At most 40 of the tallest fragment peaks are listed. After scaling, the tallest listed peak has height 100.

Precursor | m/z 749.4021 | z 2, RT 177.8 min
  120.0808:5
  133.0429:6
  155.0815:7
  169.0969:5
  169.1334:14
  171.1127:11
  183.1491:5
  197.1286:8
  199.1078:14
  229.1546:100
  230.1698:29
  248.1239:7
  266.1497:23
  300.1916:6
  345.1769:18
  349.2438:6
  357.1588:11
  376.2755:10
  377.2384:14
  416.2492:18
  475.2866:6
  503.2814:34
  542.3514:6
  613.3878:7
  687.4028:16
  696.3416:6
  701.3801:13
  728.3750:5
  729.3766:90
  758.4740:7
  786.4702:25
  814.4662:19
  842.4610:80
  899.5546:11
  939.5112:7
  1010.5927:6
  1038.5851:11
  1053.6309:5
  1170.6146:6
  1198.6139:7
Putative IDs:
* [TMT6plex]-WSPELPVC[Carbamidomethyl]API: 99%
Mods: a TMT 6/10/11-plex tag on the N-terminus and carbamidomethylation on C8; Elemental formula: C67[13C]4H109N14[15N]O18S; Calculated mass: 1496.7900 Da; Matched intensity: 71%; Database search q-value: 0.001; Species: Homo sapiens; Measured neutral mass: 1496.790 Da; Peptide ends: one end was not made by the enzyme; Residues the ladder does not order: P3-E4, P10-I11
Marked peaks: immonium C(cam) = 133.0429 | AP internal = 169.0969 | PV-CO internal = 169.1334 | PV internal = 197.1286 | y(2) = 229.1546 | intact tag = 230.1698 | y(3) = 300.1916 | PVC[Carbamidomethyl] internal = 357.1588 | b(1) = 416.2492 | a(2) = 475.2866 | b(2) = 503.2814 | PELPVC[Carbamidomethyl] internal = 696.3416 | a(4) = 701.3801 | b(4) = 729.3766 | a(5) = 814.4662 | b(5) = 842.4610 | b(6) = 939.5112 | a(7) = 1010.5927 | b(7) = 1038.5851 | a(8) = 1170.6146 | b(8) = 1198.6139

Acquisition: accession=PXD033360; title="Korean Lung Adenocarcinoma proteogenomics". Origin (species): Homo sapiens. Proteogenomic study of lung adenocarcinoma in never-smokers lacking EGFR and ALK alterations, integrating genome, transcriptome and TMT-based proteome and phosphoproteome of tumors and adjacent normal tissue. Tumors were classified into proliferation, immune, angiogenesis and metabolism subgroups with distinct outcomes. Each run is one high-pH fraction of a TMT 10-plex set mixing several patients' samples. The sample: material: lung tissue; clinical group: never-smoker lung adenocarcinoma without EGFR or ALK alteration; extract: tryptic peptides, high-pH reversed-phase fraction, global proteome; fraction: 24. The enzyme used for digestion was trypsin. The fragmentation method was HCD, and the measurements were made on Q Exactive.